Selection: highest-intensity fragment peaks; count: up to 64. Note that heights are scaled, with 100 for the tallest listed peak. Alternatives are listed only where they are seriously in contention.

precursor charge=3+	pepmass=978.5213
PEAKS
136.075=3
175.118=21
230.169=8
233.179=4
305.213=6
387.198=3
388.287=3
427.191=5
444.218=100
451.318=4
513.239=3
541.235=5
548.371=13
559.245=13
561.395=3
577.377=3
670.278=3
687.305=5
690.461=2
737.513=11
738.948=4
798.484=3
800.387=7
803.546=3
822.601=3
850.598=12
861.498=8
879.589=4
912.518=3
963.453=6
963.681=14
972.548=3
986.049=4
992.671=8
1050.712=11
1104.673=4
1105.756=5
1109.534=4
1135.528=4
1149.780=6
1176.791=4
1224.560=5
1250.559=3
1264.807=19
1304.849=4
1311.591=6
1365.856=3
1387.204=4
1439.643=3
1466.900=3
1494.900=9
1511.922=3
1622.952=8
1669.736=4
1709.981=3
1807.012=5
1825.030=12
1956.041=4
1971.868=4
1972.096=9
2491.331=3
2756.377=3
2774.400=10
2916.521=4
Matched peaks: imm(Y) 136.075, y1 175.118, whole tag 305.213, y3 387.198, y4-NH3 427.191, y4 444.218, y5-H2O 541.235, y5 559.245, y6-NH3 670.278, y6 687.305, b1 737.513, b8-H2O^2+ 738.948, y7 800.387, a2 822.601, b2 850.598, b11^2+ 912.518, y8 963.453, b3 963.681, b12^2+ 986.049, b4 1050.712, b5 1149.780, y10 1224.560, b6 1264.807, y11 1311.591, b7 1365.856, y12 1439.643, a8 1466.900, b8 1494.900, b9 1622.952, y14 1669.736, b10 1709.981, b11-NH3 1807.012
Best match: [TMTpro]-K[TMTpro]LISVDTEQSNFYLQN[Deamidated]GPDR - 99%
PTMs: a TMTpro tag on the N-terminus, a TMTpro tag on K1 and deamidation on N16
Formula: C117[13C]14H207N29[15N]4O42
Calculated monoisotopic mass: 2932.5427 Da
Mass error: -0.2 ppm
Share of listed intensity explained: 66%
Protein match: Ceruloplasmin (Cp, Q61147)

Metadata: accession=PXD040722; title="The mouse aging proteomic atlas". The biological material was derived from Mus musculus. Conditions of this sample: strain: C57BL/6J; genotype: wild type; mixed in run: ages 6, 15, 24 and 30 months. Digestion enzyme: trypsin. These spectra were measured on Orbitrap Fusion Lumos.